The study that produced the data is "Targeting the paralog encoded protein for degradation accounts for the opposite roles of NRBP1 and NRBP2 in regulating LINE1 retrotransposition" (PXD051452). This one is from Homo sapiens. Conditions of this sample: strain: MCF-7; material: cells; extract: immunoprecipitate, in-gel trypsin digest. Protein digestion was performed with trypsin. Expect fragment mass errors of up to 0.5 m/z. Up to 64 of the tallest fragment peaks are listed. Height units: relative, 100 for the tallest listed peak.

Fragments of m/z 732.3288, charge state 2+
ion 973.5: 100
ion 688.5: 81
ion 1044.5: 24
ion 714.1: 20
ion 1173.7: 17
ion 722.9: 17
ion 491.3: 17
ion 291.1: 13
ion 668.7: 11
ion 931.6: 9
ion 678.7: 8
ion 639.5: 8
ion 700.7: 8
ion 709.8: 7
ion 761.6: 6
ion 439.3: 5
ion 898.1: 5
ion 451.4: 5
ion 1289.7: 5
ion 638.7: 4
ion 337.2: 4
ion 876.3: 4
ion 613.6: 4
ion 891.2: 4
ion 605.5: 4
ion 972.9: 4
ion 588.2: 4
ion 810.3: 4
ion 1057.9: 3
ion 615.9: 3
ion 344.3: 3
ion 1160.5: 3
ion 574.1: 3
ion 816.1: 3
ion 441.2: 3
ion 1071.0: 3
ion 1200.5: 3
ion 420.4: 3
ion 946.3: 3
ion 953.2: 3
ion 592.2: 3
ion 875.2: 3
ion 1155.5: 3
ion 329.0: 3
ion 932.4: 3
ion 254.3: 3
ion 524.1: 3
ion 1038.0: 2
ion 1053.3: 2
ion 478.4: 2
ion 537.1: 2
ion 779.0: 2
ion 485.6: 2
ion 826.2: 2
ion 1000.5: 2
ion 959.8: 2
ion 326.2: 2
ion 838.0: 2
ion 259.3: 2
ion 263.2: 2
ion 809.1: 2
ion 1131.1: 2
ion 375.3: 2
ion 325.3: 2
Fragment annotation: 451.4 is y3 +YLR; 973.5 is y7; 1044.5 is y8 +A; 1173.7 is y9 +E; 291.1 is b2 +FE(me); 491.3 is b4 +EA; 588.2 is b5 +P; 1289.7 is b10; 1155.5 is y9-H2O; 263.2 is a2
Proposed sequence: FE(me)EAPDYM(ox)YLR
P(correct): 90%
Modifications: methylation on E2 and oxidation on M8 | Formula: C67H94N14O21S | Explained intensity: 38% | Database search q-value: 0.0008 | Species: Homo sapiens | Order not shown by the fragments: F1-E2, D6-M8, Y9-L10